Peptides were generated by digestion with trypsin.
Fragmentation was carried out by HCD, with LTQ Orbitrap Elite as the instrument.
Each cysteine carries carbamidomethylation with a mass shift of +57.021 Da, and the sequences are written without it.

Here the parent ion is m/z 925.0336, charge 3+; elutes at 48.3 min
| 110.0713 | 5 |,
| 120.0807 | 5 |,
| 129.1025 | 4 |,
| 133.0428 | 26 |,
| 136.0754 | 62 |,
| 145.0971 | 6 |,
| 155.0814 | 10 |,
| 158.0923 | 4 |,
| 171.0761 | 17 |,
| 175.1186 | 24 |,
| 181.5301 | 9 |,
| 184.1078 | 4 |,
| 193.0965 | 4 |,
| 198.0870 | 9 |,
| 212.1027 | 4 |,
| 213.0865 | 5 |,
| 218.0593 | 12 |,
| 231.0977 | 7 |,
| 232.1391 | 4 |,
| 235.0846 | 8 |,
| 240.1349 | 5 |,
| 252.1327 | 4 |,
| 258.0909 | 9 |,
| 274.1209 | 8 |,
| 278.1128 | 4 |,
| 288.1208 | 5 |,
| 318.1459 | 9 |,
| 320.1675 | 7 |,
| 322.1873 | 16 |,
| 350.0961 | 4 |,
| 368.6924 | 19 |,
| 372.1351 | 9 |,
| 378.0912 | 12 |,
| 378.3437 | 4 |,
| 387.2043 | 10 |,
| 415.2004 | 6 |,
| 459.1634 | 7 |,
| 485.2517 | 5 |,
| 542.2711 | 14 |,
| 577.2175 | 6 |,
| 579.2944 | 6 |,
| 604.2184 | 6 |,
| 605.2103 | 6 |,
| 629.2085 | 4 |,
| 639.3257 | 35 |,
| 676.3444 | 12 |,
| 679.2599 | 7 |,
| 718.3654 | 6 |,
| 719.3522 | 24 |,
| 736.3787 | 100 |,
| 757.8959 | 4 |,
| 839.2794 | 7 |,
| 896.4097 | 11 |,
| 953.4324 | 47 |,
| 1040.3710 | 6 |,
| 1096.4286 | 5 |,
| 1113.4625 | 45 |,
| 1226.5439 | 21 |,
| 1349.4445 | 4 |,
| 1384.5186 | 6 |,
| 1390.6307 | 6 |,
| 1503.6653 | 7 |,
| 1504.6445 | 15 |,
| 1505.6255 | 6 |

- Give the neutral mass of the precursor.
  By the relation M = (m/z − 1.00728) × 3, M is 2772.079 Da.

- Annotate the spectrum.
  175.1186 y1 +R, 322.1873 y2 +F, 485.2517 y3 +Y, 542.2711 y4 +G, 639.3257 y5 +P, 320.1675 y5++, 736.3787 y6 +P, 368.6924 y6++, 896.4097 y7 +C, 953.4324 y8 +G, 1113.4625 y9 +C, 1226.5439 y10 +L, 1503.6653 y13 +GGY, 212.1027 b2 +NP, 372.1351 b3 +C, 459.1634 b4 +S, 679.2599 b6 +YG, 839.2794 b7 +C, 1040.3710 b9 +SN, 158.0923 y1-NH3, 719.3522 y6-NH3, 1096.4286 y9-NH3, 604.2184 b5-H2O, 605.2103 b5-NH3, 184.1078 a2, 155.0814 internal PG, 213.0865 internal TE-H2O, 218.0593 internal GC, 231.0977 internal TE, 252.1327 internal PPG, 258.0909 internal PC, 274.1209 internal LC, 278.1128 internal GGY, 288.1208 internal TEG, 318.1459 internal PGY, 378.0912 internal CGC, 415.2004 internal PPGY, 120.0807 immonium F, 133.0428 immonium C(cam), 136.0754 immonium Y

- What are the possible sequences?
  NPCSYGCSNTEGGYLCGCPPGYFR
Confidence: 99%